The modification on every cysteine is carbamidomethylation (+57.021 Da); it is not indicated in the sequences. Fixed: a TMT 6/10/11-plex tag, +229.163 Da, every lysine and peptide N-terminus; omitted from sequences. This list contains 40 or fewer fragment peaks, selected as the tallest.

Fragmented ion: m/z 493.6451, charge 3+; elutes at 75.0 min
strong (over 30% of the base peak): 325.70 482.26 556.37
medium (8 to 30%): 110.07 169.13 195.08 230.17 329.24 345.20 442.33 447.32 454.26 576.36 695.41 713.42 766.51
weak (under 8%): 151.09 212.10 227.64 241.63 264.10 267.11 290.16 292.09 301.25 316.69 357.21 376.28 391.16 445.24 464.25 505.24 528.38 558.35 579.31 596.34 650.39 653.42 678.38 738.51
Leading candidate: VINPLHEAK 0.99
Modified residues: only the fixed ones
Protein's organism: Desulfitobacterium hafniense
Precursor neutral mass: 1477.913 Da
Order not shown by the fragments: none
Assignments: 110.07 immonium H, 212.10 internal-NP, 230.17 intact tag, 267.11 internal-HE, 301.25 a1, 329.24 b1, 357.21 y4++, 376.28 y1, 442.33 b2, 447.32 y2, 528.38 a3, 556.37 b3, 558.35 y3-H2O, 576.36 y3, 653.42 b4, 695.41 y4-H2O, 713.42 y4, 738.51 a5, 766.51 b5

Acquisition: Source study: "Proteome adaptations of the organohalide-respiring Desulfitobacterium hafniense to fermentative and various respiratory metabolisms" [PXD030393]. The sample comes from Desulfitobacterium hafniense DCB-2. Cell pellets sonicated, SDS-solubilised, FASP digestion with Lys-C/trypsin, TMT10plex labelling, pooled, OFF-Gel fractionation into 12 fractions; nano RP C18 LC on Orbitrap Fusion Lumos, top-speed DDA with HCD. Experimental condition: strain: DCB-2; material: cells; extract: OFF-Gel peptide fraction; fraction: 09. Proteolytic enzyme: trypsin. Recorded with HCD fragmentation (instrument: Orbitrap Fusion Lumos).